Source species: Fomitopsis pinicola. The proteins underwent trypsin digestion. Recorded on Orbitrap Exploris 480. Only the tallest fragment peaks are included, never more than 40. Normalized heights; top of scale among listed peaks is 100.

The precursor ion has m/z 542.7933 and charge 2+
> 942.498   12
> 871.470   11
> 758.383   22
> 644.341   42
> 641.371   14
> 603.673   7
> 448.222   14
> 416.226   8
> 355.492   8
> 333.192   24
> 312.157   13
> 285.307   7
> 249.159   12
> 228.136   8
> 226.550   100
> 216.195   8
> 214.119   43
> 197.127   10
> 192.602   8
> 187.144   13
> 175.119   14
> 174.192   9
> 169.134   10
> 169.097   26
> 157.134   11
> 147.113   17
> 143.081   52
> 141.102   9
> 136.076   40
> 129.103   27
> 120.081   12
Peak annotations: 147.113: y1 +K | 333.192: y2 +W | 448.222: y3 +D | 644.341: y5 +PV | 758.383: y6 +N | 871.470: y7 +L | 942.498: y8 +A | 143.081: b2 +AA | 214.119: b3 +A | 129.103: y1-H2O | 312.157: int(PVD)
Candidate sequences:
  AAALNPVDWK (confident)
Mods: none
Molecular formula: C50H77N13O14
Monoisotopic mass: 1083.5713 Da
Share of listed intensity explained: 45%
Backbone bonds with an ion: 7 of 9
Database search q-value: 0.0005
Protein: Enoyl reductase (ER) domain-containing protein (FOMPIDRAFT_1023738, S8FFX6)
Position in protein: 37-46
Neutral mass: 1083.572 Da
Stretches of unproven order: P6-V7